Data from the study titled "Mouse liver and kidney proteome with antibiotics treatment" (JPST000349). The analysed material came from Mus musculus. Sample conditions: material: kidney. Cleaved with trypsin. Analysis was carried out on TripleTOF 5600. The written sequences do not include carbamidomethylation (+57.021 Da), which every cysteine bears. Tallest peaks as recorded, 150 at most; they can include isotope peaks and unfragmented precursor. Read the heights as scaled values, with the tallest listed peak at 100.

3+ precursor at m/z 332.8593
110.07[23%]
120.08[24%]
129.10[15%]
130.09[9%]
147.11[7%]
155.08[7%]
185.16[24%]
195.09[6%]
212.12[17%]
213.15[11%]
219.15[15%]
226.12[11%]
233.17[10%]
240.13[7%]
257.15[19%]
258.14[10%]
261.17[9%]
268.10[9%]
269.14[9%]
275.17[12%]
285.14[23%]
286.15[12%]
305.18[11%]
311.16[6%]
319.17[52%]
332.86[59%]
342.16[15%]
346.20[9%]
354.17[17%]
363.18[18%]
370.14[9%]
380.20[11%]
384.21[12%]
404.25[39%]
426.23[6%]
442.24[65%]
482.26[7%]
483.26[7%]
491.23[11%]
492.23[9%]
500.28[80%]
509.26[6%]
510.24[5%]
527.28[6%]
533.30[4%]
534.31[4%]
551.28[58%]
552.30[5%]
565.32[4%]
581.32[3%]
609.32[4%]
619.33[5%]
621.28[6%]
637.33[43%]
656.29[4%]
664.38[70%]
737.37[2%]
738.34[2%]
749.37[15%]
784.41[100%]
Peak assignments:
275.17,y2
346.20,y3
500.28,y5
637.33,y6
319.17,y6^2+
784.41,y7
442.24,y8^2+
213.15,b2
129.10,y1-H2O
130.09,y1-NH3
258.14,y2-NH3
426.23,y4-NH3
483.26,y5-NH3
185.16,a2
354.17,int(GPAQ)
110.07,imm(H)
120.08,imm(F)
Peptide: LVFHGPAQK
ID confidence: firm
Chemical formula: C47H73N13O11
Theoretical neutral mass: 995.5553 Da
Backbone bonds with an ion: 6 of 8
Residues whose order the peaks leave open: G5-P6, Q8-K9